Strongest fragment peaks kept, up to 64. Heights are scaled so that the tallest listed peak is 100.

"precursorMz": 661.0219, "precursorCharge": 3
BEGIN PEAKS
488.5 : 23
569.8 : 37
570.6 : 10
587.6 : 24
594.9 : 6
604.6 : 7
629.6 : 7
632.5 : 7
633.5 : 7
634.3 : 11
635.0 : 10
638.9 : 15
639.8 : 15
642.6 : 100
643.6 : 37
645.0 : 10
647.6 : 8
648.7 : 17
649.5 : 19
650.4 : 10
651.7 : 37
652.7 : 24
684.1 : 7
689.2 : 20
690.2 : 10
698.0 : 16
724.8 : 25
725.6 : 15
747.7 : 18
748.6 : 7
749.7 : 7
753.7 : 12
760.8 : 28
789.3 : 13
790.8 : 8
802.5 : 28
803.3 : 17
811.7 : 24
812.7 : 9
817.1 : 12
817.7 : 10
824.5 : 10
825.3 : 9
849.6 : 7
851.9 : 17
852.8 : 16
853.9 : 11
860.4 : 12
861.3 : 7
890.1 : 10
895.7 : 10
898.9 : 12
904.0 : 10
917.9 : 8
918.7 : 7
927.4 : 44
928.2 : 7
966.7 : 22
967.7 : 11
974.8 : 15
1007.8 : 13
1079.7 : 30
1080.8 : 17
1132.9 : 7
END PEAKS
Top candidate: KGYLAASSASAYSHVSLLR
Estimated probability: 0.99
Modifications: none
Calculated monoisotopic mass: 1980.0429 Da
Error: +0.5 ppm
Share of listed intensity explained: 26%
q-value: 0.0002
Stretches of unproven order: S7-A9, S10-A11, S16-R19
Ions assigned: y4 = 488.5; y5 = 587.6; b6 = 604.6; b13^2 = 629.6; b14^2 = 698.0; b15^2 = 747.7; y15^2 = 760.8; y7 = 811.7; y7 M+1 = 812.7; y16^2 = 817.1; b9 = 849.6; y17^2 = 898.9; y18^2 = 927.4; y8 = 974.8; b11 = 1007.8; y10 = 1132.9

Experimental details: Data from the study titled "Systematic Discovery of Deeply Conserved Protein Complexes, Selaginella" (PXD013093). Sample origin: Selaginella moellendorffii. The sample: run type: fraction series; material: green tissue; extract: native protein extract, size exclusion chromatography; fraction: SEC fraction 23. Digest: trypsin. MS instrument: Orbitrap Fusion Lumos. Low-resolution MS/MS; allow 0.5 m/z on fragment masses.